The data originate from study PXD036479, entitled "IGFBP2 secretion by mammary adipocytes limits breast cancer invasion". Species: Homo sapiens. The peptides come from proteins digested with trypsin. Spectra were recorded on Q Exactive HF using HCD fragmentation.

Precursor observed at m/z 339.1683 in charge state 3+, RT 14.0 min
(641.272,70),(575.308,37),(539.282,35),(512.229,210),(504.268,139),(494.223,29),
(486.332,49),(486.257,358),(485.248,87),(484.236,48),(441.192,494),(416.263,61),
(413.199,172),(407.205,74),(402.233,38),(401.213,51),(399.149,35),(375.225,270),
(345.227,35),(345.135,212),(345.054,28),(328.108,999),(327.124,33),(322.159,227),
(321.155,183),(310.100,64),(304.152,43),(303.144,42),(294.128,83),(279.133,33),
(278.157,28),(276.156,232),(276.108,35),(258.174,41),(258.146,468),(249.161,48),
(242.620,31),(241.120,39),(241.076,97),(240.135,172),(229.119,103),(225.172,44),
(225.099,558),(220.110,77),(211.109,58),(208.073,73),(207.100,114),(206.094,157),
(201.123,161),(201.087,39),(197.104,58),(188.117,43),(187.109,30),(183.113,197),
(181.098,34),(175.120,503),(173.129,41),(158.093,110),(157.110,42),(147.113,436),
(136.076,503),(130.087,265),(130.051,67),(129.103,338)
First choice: SHCIAEVEK
Probability: 0.99
Molecular formula: C42H70N12O15S; Calculated mass: 1014.4804 Da; Precursor mass error: +2.6 ppm; Explained intensity: 61%; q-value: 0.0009; Neutral mass: 1014.483 Da
Fragment matches: y1 (147.11), y2 (276.16), y3 (375.23), y3^2+ (188.12), y4 (504.27), y5 (575.31), b2 (225.10), b3 (328.11), b4 (441.19), b5 (512.23), b6 (641.27), y1-18 (129.10), y1-17 (130.09), y2-18 (258.15), y4-18 (486.26), b3-18 (310.10), b5-18 (494.22), a2 (197.10), a4 (413.20), a5 (484.24), internal-AE (201.09), internal-EV-28 (201.12), internal-EV-18 (211.11), internal-EV (229.12), internal-HC (241.08)